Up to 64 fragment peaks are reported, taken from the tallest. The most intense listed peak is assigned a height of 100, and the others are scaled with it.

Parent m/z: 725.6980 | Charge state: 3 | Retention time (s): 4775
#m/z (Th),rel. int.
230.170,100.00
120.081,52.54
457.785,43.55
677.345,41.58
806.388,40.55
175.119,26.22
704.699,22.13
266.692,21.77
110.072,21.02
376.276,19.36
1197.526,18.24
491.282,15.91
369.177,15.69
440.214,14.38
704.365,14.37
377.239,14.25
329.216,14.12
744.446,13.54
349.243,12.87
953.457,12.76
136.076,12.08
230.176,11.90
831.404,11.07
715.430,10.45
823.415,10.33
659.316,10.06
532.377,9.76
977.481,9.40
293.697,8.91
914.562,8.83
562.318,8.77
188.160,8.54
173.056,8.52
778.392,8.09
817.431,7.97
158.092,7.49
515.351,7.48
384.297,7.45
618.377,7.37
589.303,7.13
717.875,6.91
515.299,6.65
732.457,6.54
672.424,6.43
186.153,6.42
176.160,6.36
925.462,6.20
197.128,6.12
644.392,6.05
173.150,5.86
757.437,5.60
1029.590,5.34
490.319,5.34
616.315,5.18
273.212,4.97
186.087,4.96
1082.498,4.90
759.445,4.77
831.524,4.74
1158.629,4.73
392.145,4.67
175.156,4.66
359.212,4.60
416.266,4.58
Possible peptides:
1. [TMT6plex]-FNADEFEDM[Oxidation]VAEK[TMT6plex]R 99%
PTMs: a TMT 6/10/11-plex tag on the N-terminus, oxidation on M9 and a TMT 6/10/11-plex tag on K13
Intensity explained: 59%
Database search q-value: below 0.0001
Protein: Large ribosomal subunit protein uL16 (RPL10, P27635)
Protein positions: 176-189
Taxon: Homo sapiens
Neutral mass: 2174.072 Da
Order not fixed by the main ion series: A11-E12
Identified fragments:
m/z 175.119: y1 +R
m/z 532.377: y2 +K[TMT6plex]
m/z 266.692: y2^2+
m/z 732.457: y4 +AE
m/z 831.524: y5 +V
m/z 416.266: y5^2+
m/z 377.239: b1 +[TMT6plex]-F
m/z 491.282: b2 +N
m/z 562.318: b3 +A
m/z 677.345: b4 +D
m/z 806.388: b5 +E
m/z 953.457: b6 +F
m/z 1082.498: b7 +E
m/z 1197.526: b8 +D
m/z 158.092: y1-NH3
m/z 515.351: y2-NH3
m/z 644.392: y3-NH3
m/z 715.430: y4-NH3
m/z 914.562: y6-CH4SO
m/z 1029.590: y7-CH4SO
m/z 1158.629: y8-CH4SO
m/z 349.243: a1
m/z 778.392: a5
m/z 925.462: a6
m/z 704.365: precursor-CH4SO^3+
m/z 392.145: int DEF
m/z 120.081: Imm-F
m/z 230.170: intact tag
m/z 704.699: precursor-CH4SO^3+ M+1

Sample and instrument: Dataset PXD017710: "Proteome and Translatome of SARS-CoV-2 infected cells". The sample analysed here came from Homo sapiens. Sample details: run type: fraction series; material: cells; fraction: 3. Digestion protease: trypsin. The instrument was Q Exactive HF, and the fragmentation method was HCD.